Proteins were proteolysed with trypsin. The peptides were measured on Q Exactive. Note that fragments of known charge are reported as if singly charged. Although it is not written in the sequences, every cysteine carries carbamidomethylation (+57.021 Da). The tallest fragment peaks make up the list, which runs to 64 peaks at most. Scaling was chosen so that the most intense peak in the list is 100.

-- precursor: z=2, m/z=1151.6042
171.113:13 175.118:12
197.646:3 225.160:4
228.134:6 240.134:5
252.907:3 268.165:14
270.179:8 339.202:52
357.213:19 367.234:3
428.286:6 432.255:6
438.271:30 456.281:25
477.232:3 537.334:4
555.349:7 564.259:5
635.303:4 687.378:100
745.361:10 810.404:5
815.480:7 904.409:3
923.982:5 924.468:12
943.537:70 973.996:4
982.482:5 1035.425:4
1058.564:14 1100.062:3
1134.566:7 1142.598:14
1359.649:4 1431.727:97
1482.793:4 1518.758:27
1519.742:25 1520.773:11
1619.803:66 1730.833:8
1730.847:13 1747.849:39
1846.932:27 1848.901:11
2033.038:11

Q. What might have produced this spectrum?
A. VAVSVVQTSPFEDQKPGTSGLR - confident

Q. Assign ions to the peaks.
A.
171.11  b2
175.12  y1
228.13  internal-VQ
270.18  b3
339.20  b4-H2O
357.21  b4
428.29  a5
432.26  y4
438.27  b5-H2O
456.28  b5
537.33  b6-H2O
555.35  b6
687.38  y7
810.40  y15²⁺
815.48  y8
923.98  y17²⁺
943.54  y9
1058.56  y10
1142.60  parent-H2O²⁺
1431.73  y13
1518.76  y14
1619.80  y15
1730.83  y16-NH3
1747.85  y16
1846.93  y17
2033.04  y19

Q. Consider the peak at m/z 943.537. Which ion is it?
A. For m/z 943.537, the assignment is y9: the last 9 residues (QKPGTSGLR), charge 1+.